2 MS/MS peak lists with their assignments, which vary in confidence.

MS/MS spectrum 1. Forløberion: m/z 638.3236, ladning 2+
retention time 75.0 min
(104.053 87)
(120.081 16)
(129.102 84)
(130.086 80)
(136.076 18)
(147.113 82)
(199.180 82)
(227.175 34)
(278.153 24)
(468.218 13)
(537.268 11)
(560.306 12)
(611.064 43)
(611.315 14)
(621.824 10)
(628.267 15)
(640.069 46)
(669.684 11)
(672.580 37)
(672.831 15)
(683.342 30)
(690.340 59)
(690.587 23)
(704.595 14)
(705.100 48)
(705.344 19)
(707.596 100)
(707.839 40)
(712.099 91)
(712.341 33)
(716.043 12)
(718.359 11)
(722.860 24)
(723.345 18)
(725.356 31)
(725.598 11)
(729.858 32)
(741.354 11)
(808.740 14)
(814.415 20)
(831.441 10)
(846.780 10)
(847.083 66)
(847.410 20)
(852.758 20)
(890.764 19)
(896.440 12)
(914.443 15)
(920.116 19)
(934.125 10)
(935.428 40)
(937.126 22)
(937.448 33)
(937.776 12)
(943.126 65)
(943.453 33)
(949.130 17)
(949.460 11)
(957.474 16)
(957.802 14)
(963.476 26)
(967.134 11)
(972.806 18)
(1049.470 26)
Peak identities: 147.113 (y1 +K) | 537.268 (y4 +NFE) | 723.345 (y5 +W) | 935.428 (y7 +PD) | 468.218 (y7^2) | 1049.470 (y8 +N) | 227.175 (b2 +II) | 129.102 (y1-H2O) | 130.086 (y1-NH3) | 199.180 (a2) | 120.081 (imm(F))
Leading candidate: IINPDWNFEK
Estimated confidence: 99%
Lower-ranked matches: none close
Mass error: +2.4 ppm | Share of listed intensity explained: 25% | Bonds covered: 5 of 9 | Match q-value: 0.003 | Peptide ends: one end was not made by the enzyme

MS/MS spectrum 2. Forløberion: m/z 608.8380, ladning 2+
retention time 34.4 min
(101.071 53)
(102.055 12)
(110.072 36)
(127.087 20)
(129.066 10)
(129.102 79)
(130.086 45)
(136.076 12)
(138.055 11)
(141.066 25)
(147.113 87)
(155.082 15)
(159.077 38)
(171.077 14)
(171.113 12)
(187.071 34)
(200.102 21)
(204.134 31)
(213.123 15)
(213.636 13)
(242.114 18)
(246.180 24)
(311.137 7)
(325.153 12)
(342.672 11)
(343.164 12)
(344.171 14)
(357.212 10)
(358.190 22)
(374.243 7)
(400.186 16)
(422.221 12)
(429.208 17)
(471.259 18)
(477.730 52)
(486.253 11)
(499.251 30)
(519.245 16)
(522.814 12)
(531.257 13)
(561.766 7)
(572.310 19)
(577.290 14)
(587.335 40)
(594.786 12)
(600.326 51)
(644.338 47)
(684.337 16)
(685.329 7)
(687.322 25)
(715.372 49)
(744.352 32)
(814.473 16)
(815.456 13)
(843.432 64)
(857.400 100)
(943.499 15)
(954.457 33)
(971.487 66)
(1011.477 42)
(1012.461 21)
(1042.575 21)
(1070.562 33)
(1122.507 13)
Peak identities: 147.113 (y1 +K) | 246.180 (y2 +V) | 374.243 (y3 +Q) | 522.814 (y9^2) | 531.257 (b4) | 644.338 (b5 +I) | 715.372 (b6 +A) | 358.190 (b6^2) | 843.432 (b7 +Q) | 422.221 (b7^2) | 971.487 (b8 +Q) | 486.253 (b8^2) | 1070.562 (b9 +V) | 129.102 (y1-H2O) | 130.086 (y1-NH3) | 357.212 (y3-NH3) | 954.457 (b8-NH3) | 477.730 (b8-NH3^2) | 943.499 (a8) | 600.326 (p-NH3^2) | 101.071 (imm(Q)) | 102.055 (imm(E))
Leading candidate: [+43.0058]-ERTTIAQQVK
Estimated confidence: 60%
Lower-ranked matches: none close

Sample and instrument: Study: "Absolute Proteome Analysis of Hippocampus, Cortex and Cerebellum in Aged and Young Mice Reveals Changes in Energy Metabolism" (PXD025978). Biological source: Mus musculus. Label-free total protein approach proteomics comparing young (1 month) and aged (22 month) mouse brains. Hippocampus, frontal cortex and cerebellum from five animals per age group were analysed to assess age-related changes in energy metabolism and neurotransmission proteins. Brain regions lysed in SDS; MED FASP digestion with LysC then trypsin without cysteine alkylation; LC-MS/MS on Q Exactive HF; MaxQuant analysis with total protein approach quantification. Experimental condition: strain: C57BL/10J; extract: SDS lysate, MED FASP LysC and trypsin digest. Protein cleavage by trypsin. Instrument and fragmentation method: Q Exactive HF, HCD.